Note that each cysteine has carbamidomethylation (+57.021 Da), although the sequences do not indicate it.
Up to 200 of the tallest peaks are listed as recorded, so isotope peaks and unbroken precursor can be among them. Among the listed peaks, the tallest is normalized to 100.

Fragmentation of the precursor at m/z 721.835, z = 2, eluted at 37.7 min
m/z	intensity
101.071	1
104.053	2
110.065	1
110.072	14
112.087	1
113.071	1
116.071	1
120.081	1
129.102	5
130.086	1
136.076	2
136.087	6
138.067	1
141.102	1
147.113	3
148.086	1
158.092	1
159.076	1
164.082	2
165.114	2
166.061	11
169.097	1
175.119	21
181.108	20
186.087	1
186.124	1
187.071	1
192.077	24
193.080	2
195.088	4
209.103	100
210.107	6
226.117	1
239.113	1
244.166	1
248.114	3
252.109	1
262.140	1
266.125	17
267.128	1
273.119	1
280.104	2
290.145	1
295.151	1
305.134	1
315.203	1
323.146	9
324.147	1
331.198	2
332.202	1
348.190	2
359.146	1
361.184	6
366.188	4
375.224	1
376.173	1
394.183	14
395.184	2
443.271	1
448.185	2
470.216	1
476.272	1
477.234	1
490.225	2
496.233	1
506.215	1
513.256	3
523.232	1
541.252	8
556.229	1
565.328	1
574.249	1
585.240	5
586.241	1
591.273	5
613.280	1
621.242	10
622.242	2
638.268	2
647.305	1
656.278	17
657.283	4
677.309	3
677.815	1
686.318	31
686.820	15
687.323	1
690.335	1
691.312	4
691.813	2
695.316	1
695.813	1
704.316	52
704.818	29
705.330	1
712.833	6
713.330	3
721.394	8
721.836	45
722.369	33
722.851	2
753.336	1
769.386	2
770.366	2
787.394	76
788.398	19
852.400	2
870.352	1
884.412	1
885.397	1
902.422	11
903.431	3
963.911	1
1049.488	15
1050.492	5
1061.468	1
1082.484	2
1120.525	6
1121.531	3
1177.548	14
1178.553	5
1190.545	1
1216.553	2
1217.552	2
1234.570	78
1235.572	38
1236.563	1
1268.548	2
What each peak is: 175.119 y1+ +R, 290.145 y2+ +D, 361.184 y3+ +A, 490.225 y4+ +E, 591.273 y5+ +T, 690.335 y6+ +V, 787.394 y7+ +P, 902.422 y8+ +D, 1049.488 y9+ +F, 1120.525 y10+ +A, 1177.548 y11+ +G, 1234.570 y12+ +G, 686.318 y13++ +H, 209.103 b2+ +AH, 266.125 b3+ +G, 323.146 b4+ +G, 394.183 b5+ +A, 541.252 b6+ +F, 656.278 b7+ +D, 753.336 b8+ +P, 852.400 b9+ +V, 1082.484 b11+ +TE, 1268.548 b13+ +AD, 158.092 y1-NH3+, 273.119 y2-NH3+, 574.249 y5-NH3+, 769.386 y7-H2O+, 770.366 y7-NH3+, 884.412 y8-H2O+, 885.397 y8-NH3+, 1216.553 y12-H2O+, 1217.552 y12-NH3+, 677.309 y13-H2O++, 248.114 b3-H2O+, 305.134 b4-H2O+, 376.173 b5-H2O+, 638.268 b7-H2O+, 181.108 a2+, 295.151 a4+, 366.188 a5+, 513.256 a6+, 712.833 parent-H2O++, 721.836 parent++, 159.076 internal AD-CO, 186.087 internal GGA, 187.071 internal AD, 195.088 internal HG, 252.109 internal HGG, 613.280 internal PVTEAD, 110.072 immonium H, 112.087 immonium R-NH3, 120.081 immonium F, 210.107 b2+ isotope, 267.128 b3+ isotope, 324.147 b4+ isotope, 395.184 b5+ isotope, 657.283 b7+ isotope, 677.815 y13-H2O++ isotope, 686.820 y13++ isotope, 687.323 y13++ 2nd isotope, 713.330 parent-H2O++ isotope, 788.398 y7+ isotope, 903.431 y8+ isotope, 1050.492 y9+ isotope, 1121.531 y10+ isotope, 1178.553 y11+ isotope, 1235.572 y12+ isotope
Top candidate: AHGGAFDPVTEADR [0.99]
Molecular formula: C61H91N19O22
Calculated mass: 1441.6586 Da
Share of listed intensity explained: 73%
Backbone bonds with an ion: 13 of 13
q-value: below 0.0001
Neutral mass: 1441.655 Da
Order taken from the database: none

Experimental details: The sample was taken from Methylocystis hydrogenophila. Conditions of this sample: strain: SC2; material: cells. Proteins were subjected to digestion with trypsin. The measurements were made on Q Exactive.